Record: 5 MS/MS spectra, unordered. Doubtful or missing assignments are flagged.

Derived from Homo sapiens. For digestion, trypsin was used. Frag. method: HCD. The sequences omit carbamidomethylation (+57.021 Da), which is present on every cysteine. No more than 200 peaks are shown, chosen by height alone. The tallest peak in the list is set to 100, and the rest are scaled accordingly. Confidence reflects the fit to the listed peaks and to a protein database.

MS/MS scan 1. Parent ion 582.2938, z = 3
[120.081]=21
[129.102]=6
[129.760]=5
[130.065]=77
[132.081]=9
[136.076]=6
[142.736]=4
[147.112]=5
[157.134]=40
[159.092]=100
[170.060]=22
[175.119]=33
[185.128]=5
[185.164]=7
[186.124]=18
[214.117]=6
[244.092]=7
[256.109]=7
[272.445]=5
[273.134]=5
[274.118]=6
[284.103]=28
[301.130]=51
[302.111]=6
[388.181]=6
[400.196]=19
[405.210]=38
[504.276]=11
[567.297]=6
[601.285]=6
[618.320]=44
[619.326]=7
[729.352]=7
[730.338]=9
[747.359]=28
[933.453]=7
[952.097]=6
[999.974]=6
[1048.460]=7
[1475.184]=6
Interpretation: AIWNVIN[Deamidated]WENVTER
How sure: medium, 75%
Alternative assignments: AIWN[Deamidated]VINWENVTER (very low, 25%)
These differ only in where the modification sits.
Assignments, taking the likeliest candidate: 175.119 y1 +R; 405.210 y3 +TE; 504.276 y4 +V; 618.320 y5 +N; 747.359 y6 +E; 933.453 y7 +W; 1048.460 y8 +N[Deamidated]; 185.128 b2 +AI; 388.181 y3-NH3; 601.285 y5-NH3; 729.352 y6-H2O; 730.338 y6-NH3; 567.297 b5-NH3; 157.134 a2; 186.124 internal-NV-CO; 214.117 internal-NV; 244.092 internal-EN; 273.134 internal-WN-CO; 274.118 internal-N[Deamidated]W-CO; 301.130 internal-WN; 302.111 internal-N[Deamidated]W; 400.196 internal-WNV; 159.092 immonium W; 619.326 y5 13C

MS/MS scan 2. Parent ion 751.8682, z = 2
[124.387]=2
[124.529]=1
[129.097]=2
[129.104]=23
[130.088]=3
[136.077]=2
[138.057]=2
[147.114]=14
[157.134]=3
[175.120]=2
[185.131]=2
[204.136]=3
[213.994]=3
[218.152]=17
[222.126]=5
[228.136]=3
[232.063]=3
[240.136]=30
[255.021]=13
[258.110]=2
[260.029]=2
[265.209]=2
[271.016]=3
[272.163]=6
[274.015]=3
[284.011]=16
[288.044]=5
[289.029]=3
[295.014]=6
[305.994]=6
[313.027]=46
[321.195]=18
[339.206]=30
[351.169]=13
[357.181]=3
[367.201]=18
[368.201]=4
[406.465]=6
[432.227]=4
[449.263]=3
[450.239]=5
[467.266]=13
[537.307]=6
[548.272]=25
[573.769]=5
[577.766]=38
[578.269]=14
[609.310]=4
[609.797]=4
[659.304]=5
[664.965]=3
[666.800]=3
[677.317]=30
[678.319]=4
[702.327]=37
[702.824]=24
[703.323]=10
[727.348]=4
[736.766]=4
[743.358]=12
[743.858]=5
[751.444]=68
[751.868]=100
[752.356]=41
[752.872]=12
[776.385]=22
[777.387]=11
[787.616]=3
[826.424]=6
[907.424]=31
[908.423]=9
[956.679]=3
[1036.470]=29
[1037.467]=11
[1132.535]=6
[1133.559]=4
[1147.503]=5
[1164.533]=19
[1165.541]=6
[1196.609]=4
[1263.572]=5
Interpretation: [Gln->pyro-Glu]-QKVQEMVESNEAK
How sure: high, 99%
Assignments: 147.114 y1 +K; 218.152 y2 +A; 548.272 y5 +SNE; 677.317 y6 +E; 776.385 y7 +V; 907.424 y8 +M; 1036.470 y9 +E; 1164.533 y10 +Q; 240.136 b2 +[Gln->pyro-Glu]-QK; 339.206 b3 +V; 467.266 b4 +Q; 727.348 b6 +EM; 826.424 b7 +V; 129.104 y1-H2O; 130.088 y1-NH3; 659.304 y6-H2O; 1147.503 y10-NH3; 573.769 y10-H2O^2+; 222.126 b2-H2O; 321.195 b3-H2O; 450.239 b4-NH3; 743.358 parent-NH3^2+; 751.868 parent^2+; 228.136 internal-VQ; 258.110 internal-QE; 357.181 internal-VQE; 678.319 y6 13C; 743.858 parent-NH3^2+ 13C; 777.387 y7 13C; 908.423 y8 13C; 1037.467 y9 13C; 1165.541 y10 13C

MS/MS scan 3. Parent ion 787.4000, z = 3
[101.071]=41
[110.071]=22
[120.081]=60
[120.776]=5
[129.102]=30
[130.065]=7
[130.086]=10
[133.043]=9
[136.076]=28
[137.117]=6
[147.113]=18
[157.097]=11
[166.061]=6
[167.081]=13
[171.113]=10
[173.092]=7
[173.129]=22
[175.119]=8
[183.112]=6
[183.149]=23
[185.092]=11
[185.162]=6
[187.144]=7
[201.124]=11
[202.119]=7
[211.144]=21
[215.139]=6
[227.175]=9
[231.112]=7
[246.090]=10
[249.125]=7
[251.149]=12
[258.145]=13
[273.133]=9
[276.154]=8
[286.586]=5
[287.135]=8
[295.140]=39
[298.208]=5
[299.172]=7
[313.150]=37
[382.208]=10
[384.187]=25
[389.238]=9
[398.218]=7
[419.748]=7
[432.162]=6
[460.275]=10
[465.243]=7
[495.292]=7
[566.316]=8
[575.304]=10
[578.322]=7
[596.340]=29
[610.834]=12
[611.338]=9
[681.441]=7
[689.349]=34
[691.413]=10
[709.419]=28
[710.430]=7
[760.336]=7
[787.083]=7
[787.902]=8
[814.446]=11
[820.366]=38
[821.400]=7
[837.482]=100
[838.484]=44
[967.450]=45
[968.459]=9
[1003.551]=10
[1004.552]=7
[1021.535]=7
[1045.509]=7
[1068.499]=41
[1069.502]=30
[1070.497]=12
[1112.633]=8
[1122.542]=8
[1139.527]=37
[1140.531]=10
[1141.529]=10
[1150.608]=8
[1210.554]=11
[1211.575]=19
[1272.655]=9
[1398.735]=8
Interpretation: LPIGNTIQPSQ[Deamidated]AATFMNDAIEK
How sure: medium, 65%
Alternative assignments: LPIGNTIQPSQAATFMNDAIEK with an M+1 precursor (very low, 35%)
Either deamidation, or the instrument picked a heavier isotope.
Assignments, taking the likeliest candidate: 147.113 y1 +K; 276.154 y2 +E; 389.238 y3 +I; 460.275 y4 +A; 575.304 y5 +D; 689.349 y6 +N; 967.450 y8 +FM; 1068.499 y9 +T; 1139.527 y10 +A; 1210.554 y11 +A; 211.144 b2 +LP; 495.292 b5 +IGN; 596.340 b6 +T; 709.419 b7 +I; 837.482 b8 +Q; 1150.608 b11 +PSQ[Deamidated]; 129.102 y1-H2O; 130.086 y1-NH3; 258.145 y2-H2O; 130.065 y2-NH3^2+; 578.322 b6-H2O; 691.413 b7-H2O; 1003.551 b10-H2O; 183.149 a2; 157.097 internal-PS-CO; 167.081 internal-PS-H2O; 171.113 internal-IG; 173.092 internal-AT; 185.092 internal-PS; 187.144 internal-TI-CO; 215.139 internal-TI; 231.112 internal-TF-H2O; 246.090 internal-MN; 249.125 internal-TF; 295.140 internal-QPS-H2O; 313.150 internal-QPS; 382.208 internal-PIGN; 101.071 immonium Q; 120.081 immonium F; 838.484 b8 13C; 968.459 y8 13C; 1004.552 b10-H2O 13C; 1069.502 y9 13C; 1070.497 y9 13C2; 1140.531 y10 13C; 1141.529 y10 13C2

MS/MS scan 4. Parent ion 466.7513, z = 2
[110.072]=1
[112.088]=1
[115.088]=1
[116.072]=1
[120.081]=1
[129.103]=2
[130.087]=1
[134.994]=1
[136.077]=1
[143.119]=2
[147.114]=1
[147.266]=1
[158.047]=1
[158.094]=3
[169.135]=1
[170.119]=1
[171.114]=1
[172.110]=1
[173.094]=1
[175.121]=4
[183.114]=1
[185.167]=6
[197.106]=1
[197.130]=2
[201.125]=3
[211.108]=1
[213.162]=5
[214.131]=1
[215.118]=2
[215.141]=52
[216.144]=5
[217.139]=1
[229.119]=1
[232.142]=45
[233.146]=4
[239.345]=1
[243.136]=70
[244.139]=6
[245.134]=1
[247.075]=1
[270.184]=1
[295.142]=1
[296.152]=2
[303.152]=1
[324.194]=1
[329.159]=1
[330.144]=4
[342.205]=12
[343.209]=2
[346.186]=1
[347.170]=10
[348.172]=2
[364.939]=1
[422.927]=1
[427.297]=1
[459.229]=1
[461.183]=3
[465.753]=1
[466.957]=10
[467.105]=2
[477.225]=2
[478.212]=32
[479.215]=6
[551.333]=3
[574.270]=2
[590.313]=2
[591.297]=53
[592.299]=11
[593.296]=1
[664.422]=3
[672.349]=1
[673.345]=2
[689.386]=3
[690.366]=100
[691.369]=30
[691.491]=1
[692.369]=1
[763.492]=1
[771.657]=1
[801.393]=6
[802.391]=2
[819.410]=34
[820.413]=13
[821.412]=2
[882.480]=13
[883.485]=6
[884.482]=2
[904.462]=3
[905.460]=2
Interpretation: IEVLMN[Deamidated]GR
How sure: high, 99%
Assignments: 175.121 y1 +R; 232.142 y2 +G; 347.170 y3 +N[Deamidated]; 478.212 y4 +M; 591.297 y5 +L; 296.152 y5^2+; 690.366 y6 +V; 819.410 y7 +E; 243.136 b2 +IE; 342.205 b3 +V; 158.094 y1-NH3; 214.131 y2-H2O; 215.118 y2-NH3; 329.159 y3-H2O; 330.144 y3-NH3; 461.183 y4-NH3; 574.270 y5-NH3; 673.345 y6-NH3; 801.393 y7-H2O; 324.194 b3-H2O; 215.141 a2; 185.167 internal-VL-CO; 201.125 internal-EV-CO; 211.108 internal-EV-H2O; 213.162 internal-VL; 217.139 internal-LM-CO; 229.119 internal-EV; 245.134 internal-LM; 247.075 internal-MN[Deamidated]; 459.229 internal-VLMN[Deamidated]; 112.088 immonium R-NH3; 216.144 a2 13C; 233.146 y2 13C; 244.139 b2 13C; 343.209 b3 13C; 348.172 y3 13C; 479.215 y4 13C; 592.299 y5 13C; 691.369 y6 13C; 692.369 y6 13C2; 802.391 y7-H2O 13C; 820.413 y7 13C; 821.412 y7 13C2

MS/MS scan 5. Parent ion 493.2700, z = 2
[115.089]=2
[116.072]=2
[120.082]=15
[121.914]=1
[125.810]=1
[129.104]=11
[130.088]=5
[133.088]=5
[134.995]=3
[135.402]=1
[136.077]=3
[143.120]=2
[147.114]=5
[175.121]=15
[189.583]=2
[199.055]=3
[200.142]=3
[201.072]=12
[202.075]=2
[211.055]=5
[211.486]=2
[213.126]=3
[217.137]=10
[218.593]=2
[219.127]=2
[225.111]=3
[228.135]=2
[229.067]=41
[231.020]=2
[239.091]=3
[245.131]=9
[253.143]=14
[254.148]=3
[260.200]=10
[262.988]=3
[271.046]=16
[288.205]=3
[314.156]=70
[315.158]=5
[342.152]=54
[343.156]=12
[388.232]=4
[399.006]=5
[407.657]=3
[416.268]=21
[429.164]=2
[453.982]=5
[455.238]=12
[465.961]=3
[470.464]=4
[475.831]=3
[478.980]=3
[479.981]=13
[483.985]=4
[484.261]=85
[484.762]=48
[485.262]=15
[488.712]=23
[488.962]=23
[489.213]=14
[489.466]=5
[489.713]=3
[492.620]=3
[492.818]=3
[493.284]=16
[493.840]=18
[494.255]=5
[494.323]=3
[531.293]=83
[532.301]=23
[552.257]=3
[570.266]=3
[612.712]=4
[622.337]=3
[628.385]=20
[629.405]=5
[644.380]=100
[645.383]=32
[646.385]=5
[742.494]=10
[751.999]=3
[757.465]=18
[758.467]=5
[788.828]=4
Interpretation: [Acetyl]-DALLDQIR
How sure: high, 99%
Assignments: 175.121 y1 +R; 288.205 y2 +I; 416.268 y3 +Q; 531.293 y4 +D; 644.380 y5 +L; 757.465 y6 +L; 532.301 y4 13C; 645.383 y5 13C; 646.385 y5 13C2; 758.467 y6 13C